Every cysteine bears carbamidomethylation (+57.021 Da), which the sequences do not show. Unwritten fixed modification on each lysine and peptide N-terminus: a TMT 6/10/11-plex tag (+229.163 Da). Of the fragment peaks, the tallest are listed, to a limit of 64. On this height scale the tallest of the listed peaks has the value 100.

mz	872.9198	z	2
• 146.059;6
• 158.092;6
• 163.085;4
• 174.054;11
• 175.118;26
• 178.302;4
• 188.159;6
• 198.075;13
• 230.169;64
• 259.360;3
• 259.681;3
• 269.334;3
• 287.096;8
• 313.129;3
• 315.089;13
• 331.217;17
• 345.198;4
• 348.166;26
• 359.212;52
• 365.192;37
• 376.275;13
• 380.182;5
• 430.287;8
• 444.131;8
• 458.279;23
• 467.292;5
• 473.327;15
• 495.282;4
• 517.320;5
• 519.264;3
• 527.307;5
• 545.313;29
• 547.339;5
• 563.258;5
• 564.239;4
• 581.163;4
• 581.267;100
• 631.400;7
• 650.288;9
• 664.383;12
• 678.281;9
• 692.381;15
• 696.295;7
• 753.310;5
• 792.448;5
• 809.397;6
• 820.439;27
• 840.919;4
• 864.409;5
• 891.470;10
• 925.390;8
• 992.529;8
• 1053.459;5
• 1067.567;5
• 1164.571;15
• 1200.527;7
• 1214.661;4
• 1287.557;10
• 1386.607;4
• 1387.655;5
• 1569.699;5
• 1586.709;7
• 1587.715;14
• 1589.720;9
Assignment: EVSFQATGDSEW[+3.9949]R
Certainty: 0.90
PTMs: oxidation to kynurenine on W12
Formula: C72[13C]4H114N19[15N]O27
Monoisotopic mass: 1743.8267 Da
Explained intensity: 70%
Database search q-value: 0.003
Protein match: Complement component 1 Q subcomponent-binding protein, mitochondrial (C1qbp, O35658)
Protein's organism: Mus musculus
Observed mass: 1743.825 Da
Residues whose order the peaks leave open: S10-E11
Peak annotations:
• 146.059;6 ?
• 158.092;6 y1-NH3
• 163.085;4 ?
• 174.054;11 ?
• 175.118;26 y1
• 178.302;4 ?
• 188.159;6 ?
• 198.075;13 ?
• 230.169;64 whole tag
• 259.360;3 ?
• 259.681;3 ?
• 269.334;3 ?
• 287.096;8 ?
• 313.129;3 ?
• 315.089;13 ?
• 331.217;17 a1
• 345.198;4 ?
• 348.166;26 y2-NH3
• 359.212;52 b1
• 365.192;37 y2
• 376.275;13 ?
• 380.182;5 ?
• 430.287;8 a2
• 444.131;8 ?
• 458.279;23 b2
• 467.292;5 ?
• 473.327;15 ?
• 495.282;4 ?
• 517.320;5 a3
• 519.264;3 ?
• 527.307;5 b3-H2O
• 545.313;29 b3
• 547.339;5 ?
• 563.258;5 y4-H2O
• 564.239;4 y4-NH3
• 581.163;4 ?
• 581.267;100 y4
• 631.400;7 ?
• 650.288;9 ?
• 664.383;12 a4
• 678.281;9 y5-H2O
• 692.381;15 b4
• 696.295;7 y5
• 753.310;5 y6
• 792.448;5 a5
• 809.397;6 ?
• 820.439;27 b5
• 840.919;4 ?
• 864.409;5 parent-NH3++
• 891.470;10 b6
• 925.390;8 ?
• 992.529;8 b7
• 1053.459;5 y9
• 1067.567;5 ?
• 1164.571;15 b9
• 1200.527;7 y10
• 1214.661;4 ?
• 1287.557;10 y11
• 1386.607;4 ?
• 1387.655;5 ?
• 1569.699;5 ?
• 1586.709;7 ?
• 1587.715;14 ?
• 1589.720;9 ?

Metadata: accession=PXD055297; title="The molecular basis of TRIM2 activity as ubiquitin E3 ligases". Species in the dataset: Homo sapiens and Mus musculus. Recorded for this sample: method: TMT isobaric labelling, high pH reversed-phase fractionation, nanoLC-MS/MS DDA; fraction: fraction 7. Enzyme used for proteolysis: trypsin. Precursor fragmentation: HCD.